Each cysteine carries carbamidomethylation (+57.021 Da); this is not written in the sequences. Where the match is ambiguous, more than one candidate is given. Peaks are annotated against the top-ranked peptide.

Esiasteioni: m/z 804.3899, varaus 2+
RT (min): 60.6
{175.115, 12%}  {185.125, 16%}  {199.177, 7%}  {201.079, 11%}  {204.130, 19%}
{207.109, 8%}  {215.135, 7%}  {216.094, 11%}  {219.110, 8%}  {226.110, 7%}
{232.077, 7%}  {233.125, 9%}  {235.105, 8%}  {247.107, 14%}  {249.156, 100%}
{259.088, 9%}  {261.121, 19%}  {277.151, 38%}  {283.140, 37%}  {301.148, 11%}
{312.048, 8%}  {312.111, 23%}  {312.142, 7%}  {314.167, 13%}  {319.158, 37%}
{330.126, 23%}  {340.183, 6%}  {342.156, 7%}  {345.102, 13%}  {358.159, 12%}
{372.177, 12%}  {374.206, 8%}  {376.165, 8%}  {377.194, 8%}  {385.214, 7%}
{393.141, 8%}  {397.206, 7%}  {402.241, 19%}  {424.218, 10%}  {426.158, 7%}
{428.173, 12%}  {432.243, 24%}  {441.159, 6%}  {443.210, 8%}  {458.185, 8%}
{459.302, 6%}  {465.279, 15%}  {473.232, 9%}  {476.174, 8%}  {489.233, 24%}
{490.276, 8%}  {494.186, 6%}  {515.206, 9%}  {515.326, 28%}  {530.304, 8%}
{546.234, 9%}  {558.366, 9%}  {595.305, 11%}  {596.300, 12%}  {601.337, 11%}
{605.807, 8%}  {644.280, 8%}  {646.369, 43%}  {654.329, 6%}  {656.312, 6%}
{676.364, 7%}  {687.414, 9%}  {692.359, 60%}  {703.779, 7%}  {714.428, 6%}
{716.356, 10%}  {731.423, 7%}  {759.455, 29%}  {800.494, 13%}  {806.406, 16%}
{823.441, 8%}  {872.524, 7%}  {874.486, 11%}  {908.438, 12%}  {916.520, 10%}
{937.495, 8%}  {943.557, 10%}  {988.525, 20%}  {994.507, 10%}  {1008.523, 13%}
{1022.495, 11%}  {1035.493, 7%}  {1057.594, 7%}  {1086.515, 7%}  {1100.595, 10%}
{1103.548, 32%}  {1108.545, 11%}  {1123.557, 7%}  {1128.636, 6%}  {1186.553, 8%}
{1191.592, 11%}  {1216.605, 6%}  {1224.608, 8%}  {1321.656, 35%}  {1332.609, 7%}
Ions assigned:
m/z 204.130: y2+
m/z 319.158: y3+
m/z 432.243: y4+
m/z 595.305: y5+
m/z 692.359: y6+
m/z 806.406: y7+
m/z 277.151: b2+
m/z 424.218: b3+
m/z 301.148: y3-H2O+
m/z 249.156: a2+
m/z 374.206: int PYI
m/z 489.233: int PYIN[Deamidated]
Potential peptides:
1. YIFYNTNPYIN[Deamidated]GK (prob. 95%)
Error: -0.9 ppm; Matched intensity: 26%; Cleavages seen: 8 of 12; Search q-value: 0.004; Source protein: Tail fibre protein (gp40, A9J7D0); Neutral mass: 1606.765 Da; Stretches of unproven order: Y1-I2, Y4-T6, G12-K13

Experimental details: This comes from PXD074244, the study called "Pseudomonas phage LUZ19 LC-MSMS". Taxonomy: Pseudomonas phage LUZ19. The proteins were cleaved with trypsin. Measured on impact II.